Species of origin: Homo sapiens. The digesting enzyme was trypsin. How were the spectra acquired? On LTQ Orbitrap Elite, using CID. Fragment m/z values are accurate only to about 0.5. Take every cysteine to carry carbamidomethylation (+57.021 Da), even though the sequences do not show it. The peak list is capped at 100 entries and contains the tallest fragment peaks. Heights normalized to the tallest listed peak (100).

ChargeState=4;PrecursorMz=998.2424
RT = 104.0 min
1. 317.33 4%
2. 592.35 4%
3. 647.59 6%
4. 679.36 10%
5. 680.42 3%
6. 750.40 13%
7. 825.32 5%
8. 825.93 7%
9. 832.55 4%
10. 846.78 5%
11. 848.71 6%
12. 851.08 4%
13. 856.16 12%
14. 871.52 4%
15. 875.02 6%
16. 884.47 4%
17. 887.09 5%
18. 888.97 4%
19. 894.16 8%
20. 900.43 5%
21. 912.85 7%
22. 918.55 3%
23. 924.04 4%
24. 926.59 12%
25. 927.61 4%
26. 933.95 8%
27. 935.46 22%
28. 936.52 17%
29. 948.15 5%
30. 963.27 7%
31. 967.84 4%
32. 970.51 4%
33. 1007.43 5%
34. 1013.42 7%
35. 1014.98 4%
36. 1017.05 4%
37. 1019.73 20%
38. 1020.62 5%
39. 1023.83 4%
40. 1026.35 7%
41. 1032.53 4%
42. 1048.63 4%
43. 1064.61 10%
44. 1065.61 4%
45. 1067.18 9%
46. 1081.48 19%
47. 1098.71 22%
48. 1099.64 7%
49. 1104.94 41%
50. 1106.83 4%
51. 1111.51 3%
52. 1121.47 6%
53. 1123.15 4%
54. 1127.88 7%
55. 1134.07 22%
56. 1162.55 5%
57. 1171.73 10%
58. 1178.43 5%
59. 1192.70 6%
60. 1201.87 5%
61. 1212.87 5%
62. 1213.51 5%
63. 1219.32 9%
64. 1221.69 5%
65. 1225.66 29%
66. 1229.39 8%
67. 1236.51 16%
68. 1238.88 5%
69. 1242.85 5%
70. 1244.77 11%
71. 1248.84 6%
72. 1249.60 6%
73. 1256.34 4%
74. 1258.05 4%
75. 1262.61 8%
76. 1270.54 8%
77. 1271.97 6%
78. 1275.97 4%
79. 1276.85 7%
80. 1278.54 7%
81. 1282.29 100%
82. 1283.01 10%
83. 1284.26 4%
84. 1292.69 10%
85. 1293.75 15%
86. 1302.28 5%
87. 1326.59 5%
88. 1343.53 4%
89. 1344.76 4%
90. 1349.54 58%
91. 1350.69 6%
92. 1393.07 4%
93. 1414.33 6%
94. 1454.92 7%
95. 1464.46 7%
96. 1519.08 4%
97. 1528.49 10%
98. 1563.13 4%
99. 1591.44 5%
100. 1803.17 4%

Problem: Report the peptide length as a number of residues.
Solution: Its length is 36 residues.

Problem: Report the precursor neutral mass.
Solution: 3988.940 Da, which is the difference m/z − 1.00728 multiplied by 4.

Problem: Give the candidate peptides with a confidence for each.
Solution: {"AASGTTGTYQEWKDKAQNLYQELLTQEGQASFQGLK": "99%"}

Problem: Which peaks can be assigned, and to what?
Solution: {"1282.29": "b35³⁺", "1349.54": "b24²⁺", "1104.94": "b30³⁺", "1225.66": "b33³⁺ or a12", "1098.71": "b20-H2O²⁺ or b30-H2O³⁺", "935.46": "y9", "1236.51": "b12-NH3 or b22²⁺", "1293.75": "y12", "750.40": "y7", "1171.73": "b21²⁺", "679.36": "y6", "1292.69": "b23²⁺", "1528.49": "b27²⁺", "1064.61": "y10", "1229.39": "y32-H2O³⁺", "1192.70": "y11", "592.35": "y5", "317.33": "y3", "1065.61": "y10 13C", "680.42": "y6 13C"}

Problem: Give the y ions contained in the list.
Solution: y3, y5, y6, y7, y9, y10, y11 and y12.

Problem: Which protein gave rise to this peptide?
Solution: Apolipoprotein B-100 (APOB, P04114), residues 4133 to 4168.

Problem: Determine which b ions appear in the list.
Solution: b21, b23, b24, b27, b30 and b35.